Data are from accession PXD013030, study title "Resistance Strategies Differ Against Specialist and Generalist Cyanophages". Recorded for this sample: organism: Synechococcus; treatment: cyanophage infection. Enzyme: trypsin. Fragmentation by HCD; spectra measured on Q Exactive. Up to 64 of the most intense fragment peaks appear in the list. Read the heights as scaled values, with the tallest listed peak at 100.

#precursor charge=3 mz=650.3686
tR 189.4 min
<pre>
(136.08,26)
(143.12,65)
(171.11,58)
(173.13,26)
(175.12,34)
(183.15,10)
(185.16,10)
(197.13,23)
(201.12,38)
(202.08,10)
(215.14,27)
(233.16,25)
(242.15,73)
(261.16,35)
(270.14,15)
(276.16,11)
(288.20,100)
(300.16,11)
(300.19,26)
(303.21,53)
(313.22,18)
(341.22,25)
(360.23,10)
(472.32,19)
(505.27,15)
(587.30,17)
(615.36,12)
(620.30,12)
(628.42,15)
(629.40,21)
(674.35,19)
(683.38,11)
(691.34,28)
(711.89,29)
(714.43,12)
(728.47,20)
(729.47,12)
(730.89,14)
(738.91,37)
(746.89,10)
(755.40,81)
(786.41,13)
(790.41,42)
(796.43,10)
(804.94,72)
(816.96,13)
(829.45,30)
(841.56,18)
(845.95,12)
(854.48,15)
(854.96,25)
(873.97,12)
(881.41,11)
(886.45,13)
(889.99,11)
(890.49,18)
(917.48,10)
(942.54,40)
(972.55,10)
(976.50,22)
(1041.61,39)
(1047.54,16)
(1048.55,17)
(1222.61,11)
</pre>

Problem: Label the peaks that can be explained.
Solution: y1 +R at 175.12 | y2 +L at 288.20 | y5 +LLD at 629.40 | y6 +V at 728.47 | y7 +L at 841.56 | y12^2 at 683.38 | y13^2 +G at 711.89 | y14^2 +S at 755.40 | y15^2 +V at 804.94 | y17^2 +AV at 889.99 | b2 +GI at 171.11 | b3 +A at 242.15 | b4 +V at 341.22 | y14-NH3^2 at 746.89 | y15-NH3^2 at 796.43 | a2 at 143.12 | a4 at 313.22 | int(SGG) at 202.08 | y17^2+i at 890.49

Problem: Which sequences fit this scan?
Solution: GIAVVSGGTDNHLVLLDLR
ID confidence: very high, 99%

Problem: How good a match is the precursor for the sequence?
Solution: Theoretical m/z = 650.3653, thus error = +5.0 ppm.